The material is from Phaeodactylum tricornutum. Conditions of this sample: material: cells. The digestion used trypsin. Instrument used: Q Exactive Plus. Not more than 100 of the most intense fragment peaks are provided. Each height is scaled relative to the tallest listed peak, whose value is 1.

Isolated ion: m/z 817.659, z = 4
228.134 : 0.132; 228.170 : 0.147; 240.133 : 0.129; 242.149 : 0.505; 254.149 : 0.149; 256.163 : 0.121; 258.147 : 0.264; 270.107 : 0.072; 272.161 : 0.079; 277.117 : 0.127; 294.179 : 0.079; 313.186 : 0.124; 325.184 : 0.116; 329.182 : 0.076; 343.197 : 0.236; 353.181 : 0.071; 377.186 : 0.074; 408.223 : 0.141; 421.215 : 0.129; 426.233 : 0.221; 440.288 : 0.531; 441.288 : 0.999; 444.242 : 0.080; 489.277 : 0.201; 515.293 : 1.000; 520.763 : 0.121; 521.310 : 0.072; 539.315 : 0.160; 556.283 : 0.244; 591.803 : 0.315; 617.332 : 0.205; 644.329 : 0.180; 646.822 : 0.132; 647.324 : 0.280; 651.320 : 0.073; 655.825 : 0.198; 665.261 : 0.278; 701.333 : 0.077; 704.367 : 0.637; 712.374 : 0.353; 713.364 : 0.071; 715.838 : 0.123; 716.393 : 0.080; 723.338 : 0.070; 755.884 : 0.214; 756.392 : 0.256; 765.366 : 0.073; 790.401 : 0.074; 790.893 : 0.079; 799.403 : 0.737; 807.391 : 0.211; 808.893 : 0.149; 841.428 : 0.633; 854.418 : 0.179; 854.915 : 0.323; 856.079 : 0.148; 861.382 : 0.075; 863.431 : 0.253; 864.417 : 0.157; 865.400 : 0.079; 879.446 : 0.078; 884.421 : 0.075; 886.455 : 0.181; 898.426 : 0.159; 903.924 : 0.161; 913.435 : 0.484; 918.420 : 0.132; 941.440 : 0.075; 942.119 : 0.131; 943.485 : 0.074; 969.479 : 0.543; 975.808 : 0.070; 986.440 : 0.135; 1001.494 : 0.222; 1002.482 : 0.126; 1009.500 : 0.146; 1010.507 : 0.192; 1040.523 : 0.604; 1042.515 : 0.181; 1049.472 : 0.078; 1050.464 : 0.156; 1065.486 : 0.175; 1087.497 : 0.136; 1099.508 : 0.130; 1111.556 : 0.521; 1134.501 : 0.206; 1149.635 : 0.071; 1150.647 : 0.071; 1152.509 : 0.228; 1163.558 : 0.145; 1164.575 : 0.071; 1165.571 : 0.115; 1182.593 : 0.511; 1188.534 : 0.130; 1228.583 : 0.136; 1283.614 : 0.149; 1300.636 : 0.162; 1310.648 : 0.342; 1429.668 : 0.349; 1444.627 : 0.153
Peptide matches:
1. AAVTTIQQEKDDEIQSSLQAAAQHSQSNIR | 0.99
Molecular formula: C134H223N43O52
Backbone bonds with an ion: 21 of 29
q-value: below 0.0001
Source protein: Uncharacterized protein (PHATRDRAFT_50043, B7GCQ8)
Residues: 178-207
Protein's organism: Phaeodactylum tricornutum
Order not fixed by the main ion series: I6-E9, S27-R30
Identified fragments: 489.277 is y4; 617.332 is y5; 704.367 is y6; 841.428 is y7; 421.215 is y7++; 969.479 is y8; 1040.523 is y9; 520.763 is y9++; 1111.556 is y10; 556.283 is y10++; 1182.593 is y11; 591.803 is y11++; 1310.648 is y12; 655.825 is y12++; 712.374 is y13++; 755.884 is y14++; 799.403 is y15++; 863.431 is y16++; 1099.508 is y20++; 1163.558 is y21++; 942.119 is y25+++; 975.808 is y26+++; 1009.500 is y27+++; 1042.515 is y28+++; 242.149 is b3; 343.197 is b4; 444.242 is b5; 1300.636 is b12; 1429.668 is b13; 884.421 is b25+++; 1164.575 is y11-H2O; 1165.571 is y11-NH3; 646.822 is y12-H2O++; 647.324 is y12-NH3++; 790.401 is y15-H2O++; 790.893 is y15-NH3++; 854.418 is y16-H2O++; 854.915 is y16-NH3++; 325.184 is b4-H2O; 426.233 is b5-H2O; 539.315 is b6-H2O; 1283.614 is b12-NH3; 228.134 is int(NI); 254.149 is int(AVT-H2O); 272.161 is int(AVT); 313.186 is int(LQA); 329.182 is int(IQS); 756.392 is y14++ M+1